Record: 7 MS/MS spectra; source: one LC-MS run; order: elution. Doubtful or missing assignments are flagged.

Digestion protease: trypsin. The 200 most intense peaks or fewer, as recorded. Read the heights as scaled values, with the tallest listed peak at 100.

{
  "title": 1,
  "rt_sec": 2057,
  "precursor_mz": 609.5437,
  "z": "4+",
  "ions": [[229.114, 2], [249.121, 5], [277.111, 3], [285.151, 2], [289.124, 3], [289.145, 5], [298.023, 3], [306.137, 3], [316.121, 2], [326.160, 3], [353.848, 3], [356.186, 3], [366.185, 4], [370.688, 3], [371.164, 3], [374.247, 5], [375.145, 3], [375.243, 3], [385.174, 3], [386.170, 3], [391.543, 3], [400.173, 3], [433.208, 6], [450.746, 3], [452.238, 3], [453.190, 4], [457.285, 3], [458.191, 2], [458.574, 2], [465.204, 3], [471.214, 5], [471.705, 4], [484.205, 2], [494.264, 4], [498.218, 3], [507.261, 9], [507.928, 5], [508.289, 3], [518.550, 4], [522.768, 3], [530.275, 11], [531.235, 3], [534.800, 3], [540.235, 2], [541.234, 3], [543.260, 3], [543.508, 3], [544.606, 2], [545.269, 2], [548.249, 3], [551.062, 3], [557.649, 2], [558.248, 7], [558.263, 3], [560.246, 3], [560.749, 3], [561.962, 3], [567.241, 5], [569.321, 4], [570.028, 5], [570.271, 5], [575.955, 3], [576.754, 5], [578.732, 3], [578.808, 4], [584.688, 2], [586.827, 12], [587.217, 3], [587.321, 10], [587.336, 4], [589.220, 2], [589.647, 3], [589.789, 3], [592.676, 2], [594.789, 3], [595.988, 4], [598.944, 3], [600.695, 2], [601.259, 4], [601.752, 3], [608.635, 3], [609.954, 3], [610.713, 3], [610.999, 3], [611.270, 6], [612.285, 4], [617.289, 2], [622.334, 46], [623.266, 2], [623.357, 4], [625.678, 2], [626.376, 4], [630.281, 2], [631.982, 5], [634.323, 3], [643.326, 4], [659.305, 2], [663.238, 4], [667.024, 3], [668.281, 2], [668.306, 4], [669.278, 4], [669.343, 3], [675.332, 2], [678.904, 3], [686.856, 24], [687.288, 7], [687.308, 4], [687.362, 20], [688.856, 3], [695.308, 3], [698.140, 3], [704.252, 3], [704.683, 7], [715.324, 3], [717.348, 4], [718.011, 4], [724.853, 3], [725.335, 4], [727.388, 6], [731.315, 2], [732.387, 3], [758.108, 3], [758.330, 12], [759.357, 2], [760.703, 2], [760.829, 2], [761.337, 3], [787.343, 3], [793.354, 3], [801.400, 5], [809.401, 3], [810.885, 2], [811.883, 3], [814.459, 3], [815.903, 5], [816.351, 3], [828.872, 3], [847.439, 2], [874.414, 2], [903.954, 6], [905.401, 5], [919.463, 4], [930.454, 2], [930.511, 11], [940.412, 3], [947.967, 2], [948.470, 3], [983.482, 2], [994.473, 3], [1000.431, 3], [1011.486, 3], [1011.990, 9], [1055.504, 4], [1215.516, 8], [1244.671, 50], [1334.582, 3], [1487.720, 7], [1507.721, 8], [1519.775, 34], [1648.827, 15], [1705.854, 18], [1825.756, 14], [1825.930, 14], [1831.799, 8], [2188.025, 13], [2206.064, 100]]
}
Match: GTAPSGASTGEFEALELRDGDKAR
Reliability: 99%
Ions assigned: 374.247 y3 | 930.511 y8 | 530.275 y9^2+ | 353.848 y9^3+ | 586.827 y10^2+ | 391.543 y10^3+ | 622.334 y11^2+ | 686.856 y12^2+ | 1519.775 y13 | 507.261 y13^3+ | 1648.827 y14 | 1705.854 y15 | 903.954 y16^2+ | 631.982 y17^3+ | 1011.486 y19^2+ | 2206.064 y21 | 570.028 y22^4+ | 471.214 b6 | 787.343 b10 | 643.326 y6-H2O | 815.903 y14-H2O^2+ | 2188.025 y21-H2O | 611.270 b8-H2O | 759.357 a10 | 687.362 y12^2+ iso1

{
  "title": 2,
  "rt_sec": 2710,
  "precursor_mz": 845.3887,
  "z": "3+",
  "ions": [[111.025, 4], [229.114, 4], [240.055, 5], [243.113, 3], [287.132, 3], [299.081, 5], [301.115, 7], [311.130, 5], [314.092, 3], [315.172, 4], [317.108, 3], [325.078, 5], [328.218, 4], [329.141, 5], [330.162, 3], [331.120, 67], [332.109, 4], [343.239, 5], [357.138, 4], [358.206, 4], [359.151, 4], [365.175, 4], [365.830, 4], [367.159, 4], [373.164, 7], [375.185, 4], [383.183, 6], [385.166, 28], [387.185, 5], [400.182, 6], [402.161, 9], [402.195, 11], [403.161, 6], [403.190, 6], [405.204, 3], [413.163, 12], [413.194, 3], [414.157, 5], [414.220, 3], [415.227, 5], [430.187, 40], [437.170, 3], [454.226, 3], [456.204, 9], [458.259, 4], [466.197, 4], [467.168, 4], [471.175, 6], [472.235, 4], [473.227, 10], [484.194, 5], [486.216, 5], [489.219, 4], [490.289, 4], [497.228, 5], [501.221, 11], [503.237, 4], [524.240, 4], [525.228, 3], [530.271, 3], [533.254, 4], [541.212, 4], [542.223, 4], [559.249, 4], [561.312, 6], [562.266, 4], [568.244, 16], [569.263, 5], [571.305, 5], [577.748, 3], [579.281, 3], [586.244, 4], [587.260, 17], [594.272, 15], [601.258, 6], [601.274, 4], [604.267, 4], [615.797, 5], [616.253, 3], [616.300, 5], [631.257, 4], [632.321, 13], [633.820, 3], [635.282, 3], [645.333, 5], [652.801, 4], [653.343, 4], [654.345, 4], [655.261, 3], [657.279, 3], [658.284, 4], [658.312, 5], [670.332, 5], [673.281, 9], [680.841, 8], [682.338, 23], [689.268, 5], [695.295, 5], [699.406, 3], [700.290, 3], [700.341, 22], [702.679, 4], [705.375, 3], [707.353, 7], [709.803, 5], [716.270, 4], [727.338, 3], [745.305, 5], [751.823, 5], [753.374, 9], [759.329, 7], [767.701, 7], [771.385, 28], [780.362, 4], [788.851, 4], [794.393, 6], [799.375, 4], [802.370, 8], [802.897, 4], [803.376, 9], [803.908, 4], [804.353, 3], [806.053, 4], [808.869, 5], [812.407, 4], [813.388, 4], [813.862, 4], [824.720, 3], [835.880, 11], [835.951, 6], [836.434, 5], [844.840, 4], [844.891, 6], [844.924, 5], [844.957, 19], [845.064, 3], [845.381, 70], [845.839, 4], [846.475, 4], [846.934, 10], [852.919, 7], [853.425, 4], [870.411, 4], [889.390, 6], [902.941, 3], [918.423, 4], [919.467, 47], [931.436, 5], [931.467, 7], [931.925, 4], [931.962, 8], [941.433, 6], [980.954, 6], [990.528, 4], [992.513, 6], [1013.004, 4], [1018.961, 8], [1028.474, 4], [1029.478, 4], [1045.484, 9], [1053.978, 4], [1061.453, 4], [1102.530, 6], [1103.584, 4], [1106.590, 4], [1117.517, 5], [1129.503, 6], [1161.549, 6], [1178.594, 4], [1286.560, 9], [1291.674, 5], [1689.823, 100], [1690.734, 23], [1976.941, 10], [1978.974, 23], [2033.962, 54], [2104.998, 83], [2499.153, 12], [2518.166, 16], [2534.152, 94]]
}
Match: TNDVAGDGTTTATVLAQAM[+15.9949]VHEGMK
Reliability: 85%
Ions assigned: 601.274 y5 | 700.341 y6 | 918.423 y8 | 1117.517 y10 | 559.249 y10^2+ | 615.797 y11^2+ | 902.941 y17^2+ | 931.467 y18^2+ | 1976.941 y19 | 2033.962 y20 | 2104.998 y21 | 1102.530 y22^2+ | 331.120 b3 | 430.187 b4 | 501.221 b5 | 673.281 b7 | 682.338 y6-H2O | 1028.474 y9-H2O | 707.353 y13-NH3^2+ | 314.092 b3-NH3 | 413.163 b4-NH3 | 484.194 b5-NH3 | 655.261 b7-H2O | 1286.560 b14-H2O | 402.195 a4 | 301.115 internal AGDG | 375.185 internal TTTA | 400.182 internal NDVA | 616.300 y11^2+ iso1 | 931.962 y18^2+ iso1 | 1029.478 y9-H2O iso1

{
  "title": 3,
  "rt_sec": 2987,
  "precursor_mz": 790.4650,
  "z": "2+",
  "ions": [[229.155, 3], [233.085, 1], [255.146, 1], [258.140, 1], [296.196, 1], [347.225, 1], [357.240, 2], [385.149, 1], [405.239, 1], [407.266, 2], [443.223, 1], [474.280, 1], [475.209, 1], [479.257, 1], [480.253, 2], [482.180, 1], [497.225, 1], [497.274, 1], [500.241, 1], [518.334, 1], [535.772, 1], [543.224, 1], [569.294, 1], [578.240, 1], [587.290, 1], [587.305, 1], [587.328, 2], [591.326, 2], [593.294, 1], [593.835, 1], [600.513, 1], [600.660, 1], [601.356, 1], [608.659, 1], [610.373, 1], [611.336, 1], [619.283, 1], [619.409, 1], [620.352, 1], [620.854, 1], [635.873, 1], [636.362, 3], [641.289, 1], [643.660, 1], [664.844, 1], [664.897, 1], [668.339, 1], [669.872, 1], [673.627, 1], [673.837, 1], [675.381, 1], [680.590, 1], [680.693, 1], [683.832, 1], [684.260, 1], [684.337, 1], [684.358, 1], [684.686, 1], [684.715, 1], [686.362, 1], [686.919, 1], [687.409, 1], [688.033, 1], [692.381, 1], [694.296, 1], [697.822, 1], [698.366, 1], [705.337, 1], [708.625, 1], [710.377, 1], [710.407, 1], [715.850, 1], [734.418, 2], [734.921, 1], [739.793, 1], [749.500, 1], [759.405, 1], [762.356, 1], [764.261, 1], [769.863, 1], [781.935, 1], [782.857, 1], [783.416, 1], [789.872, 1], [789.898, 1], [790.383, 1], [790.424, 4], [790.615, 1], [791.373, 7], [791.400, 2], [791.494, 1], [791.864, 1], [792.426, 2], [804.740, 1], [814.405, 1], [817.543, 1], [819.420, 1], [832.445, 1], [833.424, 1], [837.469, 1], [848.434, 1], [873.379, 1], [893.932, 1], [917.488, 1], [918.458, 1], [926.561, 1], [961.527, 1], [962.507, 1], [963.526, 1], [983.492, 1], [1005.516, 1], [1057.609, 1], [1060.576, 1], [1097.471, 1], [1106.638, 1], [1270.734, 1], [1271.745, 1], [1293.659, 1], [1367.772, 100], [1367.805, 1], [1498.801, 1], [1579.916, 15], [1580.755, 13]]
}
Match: LVPPLVITKEDIDK
Reliability: 90%
Ions assigned: 619.283 y5 | 848.434 y7 | 961.527 y8 | 1060.576 y9 | 587.328 y10^2+ | 1270.734 y11 | 635.873 y11^2+ | 1367.772 y12 | 407.266 b4 | 619.409 b6 | 675.381 y12-H2O^2+ | 1579.916 precursor | 1271.745 y11 iso1

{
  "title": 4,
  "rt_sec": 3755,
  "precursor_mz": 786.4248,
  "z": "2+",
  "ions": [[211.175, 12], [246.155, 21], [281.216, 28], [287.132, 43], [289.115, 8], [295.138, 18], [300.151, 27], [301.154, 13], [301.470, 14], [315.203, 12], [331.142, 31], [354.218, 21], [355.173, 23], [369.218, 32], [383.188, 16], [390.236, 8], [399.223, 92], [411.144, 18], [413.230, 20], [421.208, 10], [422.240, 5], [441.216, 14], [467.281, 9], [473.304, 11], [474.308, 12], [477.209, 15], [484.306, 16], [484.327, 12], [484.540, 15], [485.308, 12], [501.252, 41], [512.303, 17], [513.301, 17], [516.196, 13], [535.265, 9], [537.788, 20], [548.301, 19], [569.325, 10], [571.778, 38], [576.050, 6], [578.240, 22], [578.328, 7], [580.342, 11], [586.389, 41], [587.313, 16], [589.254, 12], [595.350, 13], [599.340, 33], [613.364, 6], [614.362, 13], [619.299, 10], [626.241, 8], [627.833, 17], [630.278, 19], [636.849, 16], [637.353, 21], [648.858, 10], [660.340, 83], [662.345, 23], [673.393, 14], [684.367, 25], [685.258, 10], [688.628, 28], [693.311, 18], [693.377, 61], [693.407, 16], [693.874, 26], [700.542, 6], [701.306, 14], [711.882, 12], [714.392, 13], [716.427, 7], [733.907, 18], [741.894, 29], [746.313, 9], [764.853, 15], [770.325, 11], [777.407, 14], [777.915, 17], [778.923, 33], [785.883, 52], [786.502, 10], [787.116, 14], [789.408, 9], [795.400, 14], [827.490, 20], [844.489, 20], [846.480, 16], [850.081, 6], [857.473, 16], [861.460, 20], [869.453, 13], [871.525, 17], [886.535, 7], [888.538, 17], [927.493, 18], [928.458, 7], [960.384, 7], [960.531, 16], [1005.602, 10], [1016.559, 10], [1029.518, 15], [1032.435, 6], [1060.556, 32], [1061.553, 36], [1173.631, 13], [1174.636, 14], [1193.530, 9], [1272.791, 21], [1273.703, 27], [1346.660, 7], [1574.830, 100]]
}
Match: ADIVLTDEELNIVK
Reliability: 98%
Ions assigned: 473.304 y4 | 586.389 y5 | 844.489 y7 | 1060.556 y9 | 1173.631 y10 | 587.313 y10^2+ | 636.849 y11^2+ | 693.407 y12^2+ | 300.151 b3 | 399.223 b4 | 512.303 b5 | 578.328 y10-H2O^2+ | 741.894 y13-H2O^2+ | 595.350 b6-H2O | 777.407 precursor-H2O^2+ | 777.915 precursor-NH3^2+ | 637.353 y11^2+ iso1 | 1061.553 y9 iso1 | 1174.636 y10 iso1

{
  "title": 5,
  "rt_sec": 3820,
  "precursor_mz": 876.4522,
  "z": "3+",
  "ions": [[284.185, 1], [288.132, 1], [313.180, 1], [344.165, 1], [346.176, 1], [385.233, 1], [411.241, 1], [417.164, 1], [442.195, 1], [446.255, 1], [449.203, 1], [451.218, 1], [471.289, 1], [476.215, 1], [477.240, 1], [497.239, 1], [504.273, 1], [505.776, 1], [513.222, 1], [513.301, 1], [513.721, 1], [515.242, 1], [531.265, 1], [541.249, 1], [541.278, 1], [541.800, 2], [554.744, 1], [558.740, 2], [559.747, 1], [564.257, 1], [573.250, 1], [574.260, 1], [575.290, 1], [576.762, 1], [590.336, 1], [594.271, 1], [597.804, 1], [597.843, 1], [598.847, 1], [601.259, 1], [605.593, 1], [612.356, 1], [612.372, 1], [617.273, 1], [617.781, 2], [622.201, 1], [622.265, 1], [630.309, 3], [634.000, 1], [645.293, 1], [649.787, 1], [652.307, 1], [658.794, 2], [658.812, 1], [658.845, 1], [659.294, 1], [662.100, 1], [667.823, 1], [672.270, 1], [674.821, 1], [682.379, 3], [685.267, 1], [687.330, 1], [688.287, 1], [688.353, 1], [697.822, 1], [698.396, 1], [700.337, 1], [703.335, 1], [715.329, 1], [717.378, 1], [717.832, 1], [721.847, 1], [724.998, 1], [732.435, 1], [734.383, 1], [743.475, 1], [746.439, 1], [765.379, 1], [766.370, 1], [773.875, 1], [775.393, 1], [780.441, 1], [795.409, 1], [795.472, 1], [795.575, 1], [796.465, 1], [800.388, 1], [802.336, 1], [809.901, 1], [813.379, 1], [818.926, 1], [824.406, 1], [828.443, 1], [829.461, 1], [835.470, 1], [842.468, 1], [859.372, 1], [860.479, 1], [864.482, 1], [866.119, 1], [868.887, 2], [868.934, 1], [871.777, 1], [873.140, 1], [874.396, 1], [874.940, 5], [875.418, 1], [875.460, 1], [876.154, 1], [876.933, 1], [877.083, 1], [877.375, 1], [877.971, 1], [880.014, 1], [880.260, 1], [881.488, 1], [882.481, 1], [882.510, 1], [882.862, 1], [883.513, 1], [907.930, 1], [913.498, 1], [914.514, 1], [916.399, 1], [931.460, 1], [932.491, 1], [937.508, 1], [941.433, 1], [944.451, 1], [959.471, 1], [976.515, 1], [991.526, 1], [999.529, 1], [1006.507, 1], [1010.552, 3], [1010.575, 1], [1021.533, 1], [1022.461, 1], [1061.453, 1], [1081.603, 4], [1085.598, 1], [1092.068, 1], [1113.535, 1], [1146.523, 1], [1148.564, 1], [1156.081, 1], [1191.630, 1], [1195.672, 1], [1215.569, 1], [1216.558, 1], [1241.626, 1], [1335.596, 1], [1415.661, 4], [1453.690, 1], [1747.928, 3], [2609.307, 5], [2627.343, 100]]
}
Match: KTDDVAGDGTTTATVLAQSLVHEGLK
Reliability: 90%
Ions assigned: 446.255 y4 | 682.379 y6 | 795.472 y7 | 882.510 y8 | 1010.552 y9 | 505.776 y9^2+ | 1081.603 y10 | 597.843 y11^2+ | 913.498 y18^2+ | 999.529 y20^2+ | 630.309 b6 | 687.330 b7 | 344.165 b7^2+ | 859.372 b9 | 1061.453 b11 | 617.273 b13^2+ | 773.875 b16^2+ | 1156.081 b23^2+ | 864.482 y8-H2O | 1241.626 y25-NH3^2+ | 442.195 b4-H2O | 573.250 b12-NH3^2+ | 1215.569 b13-H2O | 658.794 b14-H2O^2+ | 1415.661 b15-H2O | 765.379 b16-NH3^2+ | 800.388 b17-H2O^2+ | 907.930 b19-H2O^2+ | 2627.343 precursor | 659.294 b14-H2O^2+ iso1 | 883.513 y8 iso1

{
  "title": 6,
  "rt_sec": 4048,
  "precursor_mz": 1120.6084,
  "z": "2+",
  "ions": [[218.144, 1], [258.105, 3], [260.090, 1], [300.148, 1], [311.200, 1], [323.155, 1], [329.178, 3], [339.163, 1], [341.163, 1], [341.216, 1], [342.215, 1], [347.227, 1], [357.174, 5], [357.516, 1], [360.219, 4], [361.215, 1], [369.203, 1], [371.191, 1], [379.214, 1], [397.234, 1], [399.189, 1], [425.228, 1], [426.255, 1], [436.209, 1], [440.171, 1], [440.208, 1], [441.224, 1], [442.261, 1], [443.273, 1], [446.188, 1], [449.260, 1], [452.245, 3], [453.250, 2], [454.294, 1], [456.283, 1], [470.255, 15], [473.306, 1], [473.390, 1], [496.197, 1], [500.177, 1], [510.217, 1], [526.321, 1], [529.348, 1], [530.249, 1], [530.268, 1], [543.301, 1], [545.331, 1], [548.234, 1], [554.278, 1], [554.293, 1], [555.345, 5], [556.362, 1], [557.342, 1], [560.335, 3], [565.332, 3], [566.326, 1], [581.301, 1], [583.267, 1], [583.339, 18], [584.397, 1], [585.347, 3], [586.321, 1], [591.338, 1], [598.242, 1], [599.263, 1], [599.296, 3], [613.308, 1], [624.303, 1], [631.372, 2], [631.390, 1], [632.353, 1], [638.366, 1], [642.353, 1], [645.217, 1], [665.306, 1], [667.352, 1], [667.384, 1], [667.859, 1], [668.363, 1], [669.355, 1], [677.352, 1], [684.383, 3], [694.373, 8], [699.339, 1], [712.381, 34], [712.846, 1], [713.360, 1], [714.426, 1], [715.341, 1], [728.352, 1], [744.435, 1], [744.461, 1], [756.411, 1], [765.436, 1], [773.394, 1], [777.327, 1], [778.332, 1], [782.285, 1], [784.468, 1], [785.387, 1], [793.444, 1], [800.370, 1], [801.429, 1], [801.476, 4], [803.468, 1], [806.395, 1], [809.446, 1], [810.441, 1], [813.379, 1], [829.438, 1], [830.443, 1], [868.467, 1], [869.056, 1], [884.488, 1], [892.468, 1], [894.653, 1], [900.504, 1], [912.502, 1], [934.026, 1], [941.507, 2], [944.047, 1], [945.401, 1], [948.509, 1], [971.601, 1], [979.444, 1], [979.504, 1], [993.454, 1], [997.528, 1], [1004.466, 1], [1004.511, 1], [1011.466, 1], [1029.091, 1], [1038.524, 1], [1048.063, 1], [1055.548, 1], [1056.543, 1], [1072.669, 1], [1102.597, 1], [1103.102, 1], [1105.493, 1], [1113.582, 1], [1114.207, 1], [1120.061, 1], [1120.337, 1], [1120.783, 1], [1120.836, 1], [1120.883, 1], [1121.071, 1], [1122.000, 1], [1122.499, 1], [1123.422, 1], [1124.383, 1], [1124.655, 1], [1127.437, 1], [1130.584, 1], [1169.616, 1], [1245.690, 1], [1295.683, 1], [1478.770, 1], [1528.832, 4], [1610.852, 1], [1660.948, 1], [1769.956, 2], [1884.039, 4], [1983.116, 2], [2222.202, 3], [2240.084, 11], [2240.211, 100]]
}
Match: EGAVIIEPTSGNTGIGLASIAAAK
Reliability: 90%
Ions assigned: 218.144 y2 | 360.219 y4 | 473.306 y5 | 560.335 y6 | 631.372 y7 | 744.461 y8 | 801.476 y9 | 1528.832 y17 | 829.438 y18^2+ | 1884.039 y20 | 1983.116 y21 | 258.105 b3 | 357.174 b4 | 470.255 b5 | 583.339 b6 | 712.381 b7 | 809.446 b8 | 997.528 b10 | 456.283 y5-NH3 | 543.301 y6-NH3 | 756.411 y17-NH3^2+ | 339.163 b4-H2O | 452.245 b5-H2O | 565.332 b6-H2O | 694.373 b7-H2O | 892.468 b9-H2O | 979.504 b10-H2O | 329.178 a4 | 442.261 a5 | 555.345 a6 | 684.383 a7 | 341.216 internal GAVI | 453.250 b5-H2O iso1

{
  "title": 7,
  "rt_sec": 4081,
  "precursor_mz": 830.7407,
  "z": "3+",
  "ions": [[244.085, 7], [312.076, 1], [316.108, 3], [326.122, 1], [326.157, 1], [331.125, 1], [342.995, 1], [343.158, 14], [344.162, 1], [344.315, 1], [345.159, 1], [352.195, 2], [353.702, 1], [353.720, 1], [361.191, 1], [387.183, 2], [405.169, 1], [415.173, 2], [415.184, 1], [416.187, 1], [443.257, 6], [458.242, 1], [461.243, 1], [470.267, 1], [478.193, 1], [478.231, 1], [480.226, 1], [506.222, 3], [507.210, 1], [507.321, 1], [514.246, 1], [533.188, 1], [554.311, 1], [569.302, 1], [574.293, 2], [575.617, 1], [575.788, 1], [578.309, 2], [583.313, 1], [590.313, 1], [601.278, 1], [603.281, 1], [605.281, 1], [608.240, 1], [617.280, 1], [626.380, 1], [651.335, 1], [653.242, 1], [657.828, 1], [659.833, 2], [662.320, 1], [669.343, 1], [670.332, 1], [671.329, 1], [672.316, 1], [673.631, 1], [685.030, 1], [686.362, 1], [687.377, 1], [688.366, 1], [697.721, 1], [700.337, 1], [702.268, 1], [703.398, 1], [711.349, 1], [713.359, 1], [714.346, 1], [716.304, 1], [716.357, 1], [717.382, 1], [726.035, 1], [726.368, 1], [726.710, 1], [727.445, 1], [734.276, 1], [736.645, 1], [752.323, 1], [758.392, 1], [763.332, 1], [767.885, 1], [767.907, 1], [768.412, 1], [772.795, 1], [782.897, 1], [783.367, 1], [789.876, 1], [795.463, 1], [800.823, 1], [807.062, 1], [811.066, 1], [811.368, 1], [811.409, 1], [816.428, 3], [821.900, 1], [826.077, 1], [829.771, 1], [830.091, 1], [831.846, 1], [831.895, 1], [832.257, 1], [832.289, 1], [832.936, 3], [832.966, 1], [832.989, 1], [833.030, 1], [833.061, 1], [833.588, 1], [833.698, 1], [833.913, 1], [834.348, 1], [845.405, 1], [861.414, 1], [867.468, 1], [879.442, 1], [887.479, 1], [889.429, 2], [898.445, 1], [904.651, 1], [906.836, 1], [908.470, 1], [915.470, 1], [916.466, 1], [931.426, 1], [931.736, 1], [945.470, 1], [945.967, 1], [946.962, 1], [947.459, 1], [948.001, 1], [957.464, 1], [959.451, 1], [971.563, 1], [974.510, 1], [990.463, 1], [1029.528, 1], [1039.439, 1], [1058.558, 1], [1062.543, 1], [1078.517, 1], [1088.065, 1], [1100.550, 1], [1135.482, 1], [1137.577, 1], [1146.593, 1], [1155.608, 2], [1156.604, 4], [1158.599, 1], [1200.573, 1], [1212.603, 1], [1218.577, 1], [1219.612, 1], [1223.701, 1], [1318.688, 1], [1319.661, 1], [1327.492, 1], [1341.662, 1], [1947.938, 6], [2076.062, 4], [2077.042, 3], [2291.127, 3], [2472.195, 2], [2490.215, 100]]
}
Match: AEDVKGIEDALAEAYPDWSVRR
Reliability: 60%
Ions assigned: 703.398 y5 | 352.195 y5^2+ | 915.470 y7 | 458.242 y7^2+ | 1078.517 y8 | 889.429 y15^2+ | 945.967 y16^2+ | 1947.938 y17 | 2076.062 y18 | 1088.065 y19^2+ | 807.062 y21^3+ | 316.108 b3 | 415.184 b4 | 957.464 b9 | 1212.603 b12 | 1341.662 b13 | 671.329 b13^2+ | 686.362 y5-NH3 | 898.445 y7-NH3 | 758.392 y13-H2O^2+ | 1029.528 y18-H2O^2+ | 662.320 b13-H2O^2+ | 387.183 a4 | 2490.215 precursor | 416.187 b4 iso1 | 916.466 y7 iso1